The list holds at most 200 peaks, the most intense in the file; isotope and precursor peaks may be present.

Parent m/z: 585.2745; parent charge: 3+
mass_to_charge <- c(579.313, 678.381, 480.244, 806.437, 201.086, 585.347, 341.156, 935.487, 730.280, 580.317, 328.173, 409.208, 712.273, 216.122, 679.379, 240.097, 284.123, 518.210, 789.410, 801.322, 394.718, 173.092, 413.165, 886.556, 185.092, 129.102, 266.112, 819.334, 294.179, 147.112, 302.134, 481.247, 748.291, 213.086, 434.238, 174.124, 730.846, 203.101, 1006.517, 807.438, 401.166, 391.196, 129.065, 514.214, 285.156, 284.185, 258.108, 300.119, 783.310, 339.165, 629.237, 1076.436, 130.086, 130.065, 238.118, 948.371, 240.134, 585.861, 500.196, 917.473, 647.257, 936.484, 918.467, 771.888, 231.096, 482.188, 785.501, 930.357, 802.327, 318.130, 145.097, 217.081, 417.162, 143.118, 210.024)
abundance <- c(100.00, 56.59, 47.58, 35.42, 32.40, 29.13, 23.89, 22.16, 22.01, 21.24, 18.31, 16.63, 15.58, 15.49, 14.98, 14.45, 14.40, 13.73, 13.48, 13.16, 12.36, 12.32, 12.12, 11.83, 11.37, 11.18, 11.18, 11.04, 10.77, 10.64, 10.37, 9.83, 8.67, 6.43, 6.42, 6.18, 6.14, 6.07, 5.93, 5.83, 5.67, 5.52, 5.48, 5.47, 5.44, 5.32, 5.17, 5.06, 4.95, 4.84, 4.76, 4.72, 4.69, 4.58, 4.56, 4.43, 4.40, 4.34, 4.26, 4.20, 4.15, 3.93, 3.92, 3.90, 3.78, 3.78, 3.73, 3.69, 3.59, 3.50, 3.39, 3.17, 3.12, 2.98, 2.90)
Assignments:
147.112,y1
294.179,y2
409.208,y3
480.244,y4
579.313,y5
678.381,y6
806.437,y7
935.487,y8
1006.517,y9
231.096,b2
302.134,b3
647.257,b6
748.291,b7
819.334,b8
948.371,b9
1076.436,b10
129.102,y1-H2O
130.086,y1-NH3
391.196,y3-H2O
789.410,y7-NH3
394.718,y7-H2O^2
917.473,y8-H2O
213.086,b2-H2O
284.123,b3-H2O
413.165,b4-H2O
514.214,b5-H2O
629.237,b6-H2O
730.280,b7-H2O
801.322,b8-H2O
930.357,b9-H2O
203.101,a2
145.097,internal-TA-CO
173.092,internal-TA
201.086,internal-AE
217.081,internal-TD
240.097,internal-EQ-H2O
258.108,internal-EQ
300.119,internal-TDT-H2O
318.130,internal-TDT
417.162,internal-AETD
481.247,y4 13C
580.317,y5 13C
679.379,y6 13C
802.327,b8-H2O 13C
807.438,y7 13C
936.484,y8 13C
ID: ETAETDTAEQVVAS[+27.9949]FK
Conf.: probable
Formula: C74H116N18O31; Precursor mass error: -2.1 ppm; Share of listed intensity explained: 72%; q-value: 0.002; Neutral mass: 1752.802 Da; Residues whose order the peaks leave open: E1-T2, E4-D6

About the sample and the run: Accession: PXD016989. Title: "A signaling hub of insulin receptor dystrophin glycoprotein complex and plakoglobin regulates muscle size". Organism: Mus musculus. Conditions of this sample: extract: anion exchange (Resource Q) protein complex fraction, SDS-PAGE lane in-gel digest. Enzymatic digestion was performed using trypsin. Instrument used: Q Exactive. Fragmentation used: HCD.